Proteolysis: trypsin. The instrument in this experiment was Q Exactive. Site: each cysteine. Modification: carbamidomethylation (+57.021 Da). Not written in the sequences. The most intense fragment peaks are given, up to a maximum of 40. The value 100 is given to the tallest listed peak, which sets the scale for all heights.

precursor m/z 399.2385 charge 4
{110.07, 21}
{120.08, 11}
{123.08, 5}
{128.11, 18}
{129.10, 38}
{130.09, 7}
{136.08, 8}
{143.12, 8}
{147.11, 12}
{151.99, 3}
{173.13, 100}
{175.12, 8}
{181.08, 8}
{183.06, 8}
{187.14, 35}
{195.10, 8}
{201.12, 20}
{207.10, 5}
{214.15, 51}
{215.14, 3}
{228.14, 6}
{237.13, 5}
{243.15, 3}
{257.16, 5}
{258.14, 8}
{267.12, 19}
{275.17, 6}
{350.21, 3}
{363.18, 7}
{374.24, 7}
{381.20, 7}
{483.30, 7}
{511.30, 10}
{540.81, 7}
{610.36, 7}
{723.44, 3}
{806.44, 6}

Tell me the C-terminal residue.
Lysine, symbol K.

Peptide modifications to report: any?
None to report.

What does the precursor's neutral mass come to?
The m/z less the proton mass (1.00728), all multiplied by 4, is 1592.925 Da.

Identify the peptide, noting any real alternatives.
SIVTLDGGKLVHVQK [0.99]

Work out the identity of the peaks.
173.13 a2, 129.10 y1-H2O, 187.14 internal TL-CO, 110.07 imm H, 201.12 b2, 147.11 y1, 511.30 y4, 258.14 y2-NH3, 130.09 y1-NH3, 374.24 y3, 483.30 y9^2, 540.81 y10^2, 610.36 y5, 275.17 y2, 257.16 y2-H2O, 237.13 internal VH, 215.14 internal TL, 243.15 internal GGK